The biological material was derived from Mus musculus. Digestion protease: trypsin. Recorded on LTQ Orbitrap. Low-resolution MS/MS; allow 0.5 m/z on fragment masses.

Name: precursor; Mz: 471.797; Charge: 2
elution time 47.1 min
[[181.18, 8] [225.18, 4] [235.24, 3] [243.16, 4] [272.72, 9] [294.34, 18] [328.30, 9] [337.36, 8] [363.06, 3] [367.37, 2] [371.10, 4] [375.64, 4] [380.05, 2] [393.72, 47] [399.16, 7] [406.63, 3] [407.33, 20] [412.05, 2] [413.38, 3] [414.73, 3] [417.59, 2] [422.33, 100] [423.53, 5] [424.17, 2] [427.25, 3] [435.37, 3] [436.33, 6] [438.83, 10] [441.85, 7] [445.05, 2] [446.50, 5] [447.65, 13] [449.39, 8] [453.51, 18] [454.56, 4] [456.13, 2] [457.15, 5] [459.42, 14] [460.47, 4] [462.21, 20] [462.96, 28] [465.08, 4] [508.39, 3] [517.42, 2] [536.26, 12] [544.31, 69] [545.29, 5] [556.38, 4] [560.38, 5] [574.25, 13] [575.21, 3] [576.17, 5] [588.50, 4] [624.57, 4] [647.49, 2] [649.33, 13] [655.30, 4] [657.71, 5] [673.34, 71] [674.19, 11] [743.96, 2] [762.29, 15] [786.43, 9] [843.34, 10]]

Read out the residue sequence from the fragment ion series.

For the precursor at m/z 471.797 in charge state 2+, the neutral mass is 941.579 Da.

In the y series, reading runs from the C-terminus and begins at water plus a proton (19.018):
y 181.18: +162.16 = residues left unassigned
y 294.34: +113.16 = L/I
y 407.33: +112.99 = L/I
y 544.31: +136.98 = H
y 673.34: +129.03 = E
y 786.43: +113.09 = L/I
y 843.34: +56.91 = G
From the last y ion to the intact peptide (MH+): 99.25 = V

We read the b series from the N-terminus, starting from a proton (1.007):
b 399.16: +398.15 = residues left unassigned
b 536.26: +137.10 = H
b 649.33: +113.07 = L/I
b 762.29: +112.96 = L/I
MH+ - H2O - last b ion: 162.29 = residues left unassigned

Partial sequence: VGLEHLL(162.16 Da). I and L are not distinguished.

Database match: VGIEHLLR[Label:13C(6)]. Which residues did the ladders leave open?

The gap of 162.16 is R[Label:13C(6)], calculated 162.121.
Total: 941.575 Da calculated, 941.579 Da from the precursor.

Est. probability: 0.99
Marked peaks: 181.18 -> y1, 294.34 -> y2, 407.33 -> y3, 544.31 -> y4, 272.72 -> y4++, 673.34 -> y5, 337.36 -> y5++, 786.43 -> y6, 393.72 -> y6++, 843.34 -> y7, 422.33 -> y7++, 399.16 -> b4, 536.26 -> b5, 649.33 -> b6, 762.29 -> b7, 655.30 -> y5-H2O, 328.30 -> y5-H2O++, 462.96 -> parent-H2O++, 545.29 -> y4 isotope, 674.19 -> y5 isotope